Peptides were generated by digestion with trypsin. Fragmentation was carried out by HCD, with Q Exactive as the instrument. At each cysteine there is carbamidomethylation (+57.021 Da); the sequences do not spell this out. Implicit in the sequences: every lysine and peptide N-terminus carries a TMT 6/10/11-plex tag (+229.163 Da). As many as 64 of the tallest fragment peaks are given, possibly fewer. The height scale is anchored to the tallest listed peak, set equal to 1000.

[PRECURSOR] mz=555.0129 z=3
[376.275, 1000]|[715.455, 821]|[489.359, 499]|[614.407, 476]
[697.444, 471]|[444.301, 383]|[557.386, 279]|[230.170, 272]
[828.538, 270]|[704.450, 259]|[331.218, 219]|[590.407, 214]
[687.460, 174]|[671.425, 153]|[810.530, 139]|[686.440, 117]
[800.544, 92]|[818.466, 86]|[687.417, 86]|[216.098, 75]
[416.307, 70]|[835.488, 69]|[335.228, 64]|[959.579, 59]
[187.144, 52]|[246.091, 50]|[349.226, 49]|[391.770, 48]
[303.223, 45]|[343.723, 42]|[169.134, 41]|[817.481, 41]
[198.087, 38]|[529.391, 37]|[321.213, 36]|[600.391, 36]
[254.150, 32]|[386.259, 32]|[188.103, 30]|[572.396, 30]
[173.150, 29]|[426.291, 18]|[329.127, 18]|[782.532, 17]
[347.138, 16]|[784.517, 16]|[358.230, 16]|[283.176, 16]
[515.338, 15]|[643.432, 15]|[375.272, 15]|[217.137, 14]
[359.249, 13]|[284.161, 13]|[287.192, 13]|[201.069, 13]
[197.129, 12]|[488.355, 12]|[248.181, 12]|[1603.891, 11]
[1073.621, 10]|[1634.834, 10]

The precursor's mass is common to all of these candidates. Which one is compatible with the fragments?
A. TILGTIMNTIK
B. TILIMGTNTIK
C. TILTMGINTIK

TILGTIMNTIK, choice A.

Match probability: 0.99
Fragment ions: 188.103 = internal NT-CO, 198.087 = internal NT-H2O, 216.098 = internal NT, 230.170 = cleaved tag, 246.091 = internal MN, 287.192 = y3-NH3^2+, 303.223 = a1, 329.127 = internal MNT-H2O, 331.218 = b1, 343.723 = y4-H2O^2+, 347.138 = internal MNT, 359.249 = y1-NH3, 376.275 = y1, 416.307 = a2, 426.291 = b2-H2O, 444.301 = b2, 489.359 = y2, 529.391 = a3, 557.386 = b3, 572.396 = y3-H2O, 590.407 = y3, 614.407 = b4, 686.440 = y4-H2O, 687.417 = y4-NH3, 687.460 = a5, 697.444 = b5-H2O, 704.450 = y4, 715.455 = b5, 800.544 = a6, 810.530 = b6-H2O, 817.481 = y5-H2O, 818.466 = y5-NH3, 828.538 = b6, 835.488 = y5, 959.579 = b7, 1073.621 = b8